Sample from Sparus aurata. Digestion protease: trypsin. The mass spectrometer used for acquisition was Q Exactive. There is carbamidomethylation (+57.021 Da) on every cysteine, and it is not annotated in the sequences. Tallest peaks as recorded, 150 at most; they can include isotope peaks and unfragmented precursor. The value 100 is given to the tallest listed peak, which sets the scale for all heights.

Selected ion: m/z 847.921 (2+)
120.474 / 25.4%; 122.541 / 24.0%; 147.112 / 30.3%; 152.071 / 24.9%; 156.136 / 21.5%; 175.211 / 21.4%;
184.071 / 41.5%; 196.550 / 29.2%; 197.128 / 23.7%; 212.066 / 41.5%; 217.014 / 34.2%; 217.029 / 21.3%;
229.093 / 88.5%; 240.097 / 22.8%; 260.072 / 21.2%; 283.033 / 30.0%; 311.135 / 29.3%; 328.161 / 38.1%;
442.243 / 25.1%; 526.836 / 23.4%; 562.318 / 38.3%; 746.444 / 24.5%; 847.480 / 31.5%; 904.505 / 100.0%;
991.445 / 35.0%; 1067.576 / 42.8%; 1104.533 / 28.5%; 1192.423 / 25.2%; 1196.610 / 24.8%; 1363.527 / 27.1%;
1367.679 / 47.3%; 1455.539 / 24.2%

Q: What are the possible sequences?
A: {"NNVGNEYSAALTQSVK": "99%"}

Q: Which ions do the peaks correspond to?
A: y9 (904.505), b2 (229.093), y13 (1367.679), y10 (1067.576), b2-17 (212.066), y5 (562.318), b3 (328.161), y1 (147.112), b3-17 (311.135), y11 (1196.610), y7 (746.444)

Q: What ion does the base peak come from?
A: The signal at m/z 904.505 is annotated y9: the last 9 residues (SAALTQSVK), charge 1+.

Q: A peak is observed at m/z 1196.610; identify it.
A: Ion: y11. m/z: 1196.610. Corresponds to the last 11 residues (EYSAALTQSVK), charge 1+.

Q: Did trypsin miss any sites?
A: None present.

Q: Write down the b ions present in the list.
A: b2 and b3.